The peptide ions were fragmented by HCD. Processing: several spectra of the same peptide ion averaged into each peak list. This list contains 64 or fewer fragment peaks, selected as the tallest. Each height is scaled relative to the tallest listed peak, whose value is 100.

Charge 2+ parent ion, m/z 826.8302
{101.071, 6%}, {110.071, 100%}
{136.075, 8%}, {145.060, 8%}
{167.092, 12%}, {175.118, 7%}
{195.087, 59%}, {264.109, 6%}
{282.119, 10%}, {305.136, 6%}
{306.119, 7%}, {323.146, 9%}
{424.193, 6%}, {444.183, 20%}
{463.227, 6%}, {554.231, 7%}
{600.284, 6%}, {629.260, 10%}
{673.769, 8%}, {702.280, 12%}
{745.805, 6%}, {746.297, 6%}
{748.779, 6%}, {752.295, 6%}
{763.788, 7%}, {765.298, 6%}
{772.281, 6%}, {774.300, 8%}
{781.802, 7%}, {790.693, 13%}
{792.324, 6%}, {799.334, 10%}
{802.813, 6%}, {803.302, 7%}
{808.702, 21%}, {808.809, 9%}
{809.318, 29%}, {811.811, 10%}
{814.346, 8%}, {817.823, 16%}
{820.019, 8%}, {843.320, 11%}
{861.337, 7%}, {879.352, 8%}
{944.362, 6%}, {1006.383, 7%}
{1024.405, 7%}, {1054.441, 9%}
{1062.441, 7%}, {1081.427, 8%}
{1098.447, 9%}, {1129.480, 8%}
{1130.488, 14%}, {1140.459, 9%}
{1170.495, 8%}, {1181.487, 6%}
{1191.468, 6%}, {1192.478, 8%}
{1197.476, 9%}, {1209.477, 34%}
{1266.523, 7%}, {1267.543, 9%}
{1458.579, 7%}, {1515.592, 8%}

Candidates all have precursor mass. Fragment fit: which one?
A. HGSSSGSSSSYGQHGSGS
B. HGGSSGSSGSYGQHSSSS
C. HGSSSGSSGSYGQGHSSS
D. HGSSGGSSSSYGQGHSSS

Best fit: A

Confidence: 99%
Fragment assignments: 101.07: imm Q; 110.07: imm H; 136.08: imm Y; 145.06: y2-18; 167.09: a2; 195.09: b2; 264.11: b3-18; 282.12: b3; 323.15: internal GQH; 444.18: y5; 554.23: y6-18; 629.26: y7; 673.77: b14^2; 702.28: b15^2; 745.81: b16^2; 746.30: a9; 765.30: b17-18^2; 774.30: b9; 792.32: y8; 817.82: parent-18^2; 843.32: b10-18; 861.34: b10; 879.35: y9; 1006.38: b11-18; 1024.41: b11; 1081.43: b12; 1140.46: y12; 1181.49: a13; 1191.47: b13-18; 1192.48: b13-18 13C; 1197.48: y13; 1209.48: b13; 1458.58: y16; 1515.59: y17